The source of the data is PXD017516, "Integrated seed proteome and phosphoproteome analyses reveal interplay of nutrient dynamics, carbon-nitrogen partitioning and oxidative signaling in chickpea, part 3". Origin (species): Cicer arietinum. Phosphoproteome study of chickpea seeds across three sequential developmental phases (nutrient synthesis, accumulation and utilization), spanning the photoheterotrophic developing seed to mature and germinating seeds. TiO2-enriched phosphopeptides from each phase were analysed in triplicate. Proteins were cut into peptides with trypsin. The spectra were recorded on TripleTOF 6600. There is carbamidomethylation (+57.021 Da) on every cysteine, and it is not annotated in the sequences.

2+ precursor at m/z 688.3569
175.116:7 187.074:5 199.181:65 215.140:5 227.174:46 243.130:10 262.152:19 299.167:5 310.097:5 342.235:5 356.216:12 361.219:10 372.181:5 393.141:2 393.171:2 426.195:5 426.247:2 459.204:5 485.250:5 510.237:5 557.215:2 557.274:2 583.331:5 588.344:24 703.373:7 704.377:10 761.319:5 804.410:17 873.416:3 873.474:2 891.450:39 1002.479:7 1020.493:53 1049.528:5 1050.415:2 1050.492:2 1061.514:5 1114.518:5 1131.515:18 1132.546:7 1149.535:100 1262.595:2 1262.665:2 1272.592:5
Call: LIEESTDNLVSR (prob. 0.99)
Elemental formula: C57H98N16O23 | Calculated mass: 1374.6991 Da | Precursor error: +0.1 ppm | Species: Cicer arietinum | Order not shown by the fragments: N8-L9
Explained peaks: 175.116 y1; 262.152 y2; 361.219 y3; 588.344 y5; 703.373 y6; 804.410 y7; 891.450 y8; 1020.493 y9; 1149.535 y10; 227.174 b2; 356.216 b3; 1002.479 y9-H2O; 1131.515 y10-H2O; 199.181 a2; 459.204 internal IEES